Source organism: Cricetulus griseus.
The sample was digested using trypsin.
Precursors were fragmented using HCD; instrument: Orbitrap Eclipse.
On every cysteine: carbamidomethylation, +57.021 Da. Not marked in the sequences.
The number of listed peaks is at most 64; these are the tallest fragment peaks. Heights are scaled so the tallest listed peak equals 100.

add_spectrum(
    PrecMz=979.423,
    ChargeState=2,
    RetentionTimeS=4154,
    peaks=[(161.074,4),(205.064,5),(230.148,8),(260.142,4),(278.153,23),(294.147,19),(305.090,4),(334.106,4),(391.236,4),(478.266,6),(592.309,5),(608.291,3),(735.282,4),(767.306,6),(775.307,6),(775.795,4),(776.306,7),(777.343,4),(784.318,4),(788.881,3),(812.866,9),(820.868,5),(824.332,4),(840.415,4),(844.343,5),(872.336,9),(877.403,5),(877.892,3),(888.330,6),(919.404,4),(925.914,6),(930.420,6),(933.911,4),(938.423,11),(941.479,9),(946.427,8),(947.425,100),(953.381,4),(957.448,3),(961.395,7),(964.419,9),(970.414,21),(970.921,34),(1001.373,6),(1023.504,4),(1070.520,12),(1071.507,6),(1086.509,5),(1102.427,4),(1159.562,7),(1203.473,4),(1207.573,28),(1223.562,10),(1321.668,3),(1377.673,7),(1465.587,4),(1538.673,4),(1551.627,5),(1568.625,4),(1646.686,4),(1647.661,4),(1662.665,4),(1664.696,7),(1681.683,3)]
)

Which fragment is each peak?
278.153 = y2 | 391.236 = y3 | 478.266 = y4 | 592.309 = y5 | 840.415 = y7 | 941.479 = y8 | 1070.520 = y9 | 1207.573 = y10 | 1377.673 = y12 | 812.866 = y14^2+ | 877.403 = y15^2+ | 205.064 = b2 | 334.106 = b3 | 888.330 = b8 | 784.318 = b14^2+ | 260.142 = y2-18 | 824.332 = b8-64 | 953.381 = b9-64 | 775.307 = b14-18^2+ | 775.795 = b14-17^2+ | 1662.665 = b15-18 | 947.425 = prec-64^2+ | 970.414 = prec-18^2+ | 970.921 = prec-17^2+ | 305.090 = int(SCG)

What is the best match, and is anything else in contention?
GM(ox)ESCGIHETTFNSIMK
Est. probability: 0.99

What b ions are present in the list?
b2, b3, b8 and b14.

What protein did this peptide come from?
Actin, cytoplasmic 1 (ACTB, P48975), residues 268 to 284; it is shared, with other genes numbering 3.

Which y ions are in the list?
y2, y3, y4, y5, y7, y8, y9, y10, y12, y14 and y15.

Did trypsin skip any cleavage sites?
There are none.